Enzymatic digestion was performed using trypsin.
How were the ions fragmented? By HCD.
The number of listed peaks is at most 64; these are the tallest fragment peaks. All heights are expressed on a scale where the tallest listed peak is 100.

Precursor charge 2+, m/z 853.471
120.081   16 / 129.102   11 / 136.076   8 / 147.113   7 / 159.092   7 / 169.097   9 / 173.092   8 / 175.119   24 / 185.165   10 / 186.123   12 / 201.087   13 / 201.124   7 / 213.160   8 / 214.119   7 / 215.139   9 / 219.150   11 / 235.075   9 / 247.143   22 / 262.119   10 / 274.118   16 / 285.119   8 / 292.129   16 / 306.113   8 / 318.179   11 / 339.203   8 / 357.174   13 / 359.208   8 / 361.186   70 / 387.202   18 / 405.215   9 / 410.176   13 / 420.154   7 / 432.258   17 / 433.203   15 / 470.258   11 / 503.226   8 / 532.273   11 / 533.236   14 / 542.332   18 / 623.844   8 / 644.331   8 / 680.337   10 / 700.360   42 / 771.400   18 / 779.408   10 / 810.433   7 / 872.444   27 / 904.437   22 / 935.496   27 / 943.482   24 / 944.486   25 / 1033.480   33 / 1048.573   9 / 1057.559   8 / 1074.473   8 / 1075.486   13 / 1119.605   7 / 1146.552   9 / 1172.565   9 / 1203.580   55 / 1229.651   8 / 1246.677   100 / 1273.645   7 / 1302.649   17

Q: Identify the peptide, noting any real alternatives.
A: VFNVPTIGVVNSNFAK
Confidence: confident, 99%

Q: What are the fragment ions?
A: 120.081 (immonium F), 129.102 (y1-H2O), 147.113 (y1), 201.124 (y2-NH3), 219.150 (a2), 247.143 (b2), 361.186 (b3), 623.844 (y12++), 680.337 (y6), 779.408 (y7), 935.496 (y9), 1048.573 (y10), 1229.651 (y12-NH3), 1246.677 (y12)

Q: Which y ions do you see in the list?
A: y1, y6, y7, y9, y10 and y12.

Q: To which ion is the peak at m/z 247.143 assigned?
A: m/z: 247.143 | Ion: b2 | Description: the first 2 residues (VF), charge 1+

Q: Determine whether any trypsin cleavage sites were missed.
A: Count: 0.